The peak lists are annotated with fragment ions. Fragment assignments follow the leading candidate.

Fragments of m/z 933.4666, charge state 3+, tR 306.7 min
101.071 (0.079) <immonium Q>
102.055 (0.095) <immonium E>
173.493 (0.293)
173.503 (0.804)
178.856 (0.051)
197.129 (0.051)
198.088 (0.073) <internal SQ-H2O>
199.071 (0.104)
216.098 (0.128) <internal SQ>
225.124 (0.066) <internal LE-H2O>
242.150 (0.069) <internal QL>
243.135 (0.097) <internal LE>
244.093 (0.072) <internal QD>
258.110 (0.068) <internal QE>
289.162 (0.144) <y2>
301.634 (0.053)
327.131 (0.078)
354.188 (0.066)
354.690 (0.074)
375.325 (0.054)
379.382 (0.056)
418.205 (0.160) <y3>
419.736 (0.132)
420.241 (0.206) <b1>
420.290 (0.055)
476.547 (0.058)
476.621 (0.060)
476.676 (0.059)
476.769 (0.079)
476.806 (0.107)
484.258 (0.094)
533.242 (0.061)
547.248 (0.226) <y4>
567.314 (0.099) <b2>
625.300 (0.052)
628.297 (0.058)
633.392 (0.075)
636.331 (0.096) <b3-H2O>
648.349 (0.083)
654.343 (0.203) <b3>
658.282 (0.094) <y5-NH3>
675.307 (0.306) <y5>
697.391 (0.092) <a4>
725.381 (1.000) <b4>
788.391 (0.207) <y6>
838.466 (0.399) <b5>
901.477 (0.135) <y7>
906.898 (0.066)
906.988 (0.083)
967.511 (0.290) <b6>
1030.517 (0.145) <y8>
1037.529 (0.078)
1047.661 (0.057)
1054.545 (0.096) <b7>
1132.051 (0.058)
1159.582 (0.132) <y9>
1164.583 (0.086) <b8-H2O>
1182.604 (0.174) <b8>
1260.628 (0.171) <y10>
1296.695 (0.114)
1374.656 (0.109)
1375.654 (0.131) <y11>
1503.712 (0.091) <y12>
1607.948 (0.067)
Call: (+304.21)-DFSALESQLQDTQ(+0.98)ELLQEENR, 0.55 or (+304.21)-DFSALESQLQDTQELLQEENR at M+1, 0.45
Either deamidation, or the instrument picked a heavier isotope.
Protein match: Myosin-9 (Myh9, Q8VDD5); Taxon: Mus musculus

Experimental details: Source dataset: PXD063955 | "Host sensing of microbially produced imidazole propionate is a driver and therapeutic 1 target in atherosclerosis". organism=Mus musculus. Protease: trypsin. Peptides were fragmented with HCD and the spectra were recorded on Orbitrap Fusion.